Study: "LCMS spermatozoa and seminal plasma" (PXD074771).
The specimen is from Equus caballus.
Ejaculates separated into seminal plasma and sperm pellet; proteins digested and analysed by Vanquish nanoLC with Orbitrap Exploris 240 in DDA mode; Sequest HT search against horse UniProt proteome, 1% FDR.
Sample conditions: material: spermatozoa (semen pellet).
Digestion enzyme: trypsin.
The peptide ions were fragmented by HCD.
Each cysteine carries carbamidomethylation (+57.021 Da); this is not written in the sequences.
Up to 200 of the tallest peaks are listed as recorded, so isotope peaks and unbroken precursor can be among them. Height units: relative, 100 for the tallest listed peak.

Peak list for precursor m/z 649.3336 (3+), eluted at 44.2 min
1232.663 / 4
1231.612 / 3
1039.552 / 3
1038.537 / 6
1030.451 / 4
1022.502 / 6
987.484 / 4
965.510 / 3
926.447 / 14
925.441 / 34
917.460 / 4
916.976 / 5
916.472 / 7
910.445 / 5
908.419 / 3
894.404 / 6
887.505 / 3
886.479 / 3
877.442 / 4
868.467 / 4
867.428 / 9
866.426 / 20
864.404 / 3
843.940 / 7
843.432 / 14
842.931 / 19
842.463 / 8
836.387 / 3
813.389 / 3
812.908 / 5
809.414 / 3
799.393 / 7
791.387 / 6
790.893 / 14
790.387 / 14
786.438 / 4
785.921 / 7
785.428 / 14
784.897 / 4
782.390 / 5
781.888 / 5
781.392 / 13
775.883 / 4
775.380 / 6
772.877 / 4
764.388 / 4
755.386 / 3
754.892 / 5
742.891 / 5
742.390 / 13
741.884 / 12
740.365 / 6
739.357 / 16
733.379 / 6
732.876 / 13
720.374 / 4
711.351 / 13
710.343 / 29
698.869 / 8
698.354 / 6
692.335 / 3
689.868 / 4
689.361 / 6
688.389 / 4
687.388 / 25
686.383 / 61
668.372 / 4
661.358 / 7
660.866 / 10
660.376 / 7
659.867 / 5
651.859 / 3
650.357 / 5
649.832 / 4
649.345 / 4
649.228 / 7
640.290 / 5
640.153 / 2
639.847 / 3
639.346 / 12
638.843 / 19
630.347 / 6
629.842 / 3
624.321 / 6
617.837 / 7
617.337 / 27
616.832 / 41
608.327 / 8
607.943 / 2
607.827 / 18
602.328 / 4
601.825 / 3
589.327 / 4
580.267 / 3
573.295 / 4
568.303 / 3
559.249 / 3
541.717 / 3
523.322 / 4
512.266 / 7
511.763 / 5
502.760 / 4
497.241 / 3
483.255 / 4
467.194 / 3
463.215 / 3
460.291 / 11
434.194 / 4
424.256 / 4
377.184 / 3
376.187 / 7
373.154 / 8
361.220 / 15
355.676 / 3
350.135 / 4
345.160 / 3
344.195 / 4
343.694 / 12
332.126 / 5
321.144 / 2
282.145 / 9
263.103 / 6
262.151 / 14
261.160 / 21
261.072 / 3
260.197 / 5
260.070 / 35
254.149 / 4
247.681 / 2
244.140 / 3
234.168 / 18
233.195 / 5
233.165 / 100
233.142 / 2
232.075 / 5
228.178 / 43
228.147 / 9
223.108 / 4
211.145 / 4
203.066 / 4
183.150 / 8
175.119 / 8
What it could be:
1. LFDSYPITVTVPEVVSR, carrying an aluminium ion in place of three protons (+23.958 Da) at an undetermined site: 90%
Protein: Clusterin (CLU, Q29482)
Taxon: Equus caballus
Fragment annotation:
175.119: y1
233.165: a2
234.168: a2 M+1
244.140: y2-18
261.160: b2
262.151: y2
332.126: FDS-18 internal
350.135: FDS internal
355.676: y6(2+)
361.220: y3
376.187: b3
460.291: y4
463.215: b4
651.859: y12-18(2+)
660.866: y12(2+)
692.335: y6-18
710.343: y6
711.351: y6 M+1
742.390: y13(2+)
742.891: y13(2+) M+1
809.414: y7
910.445: y8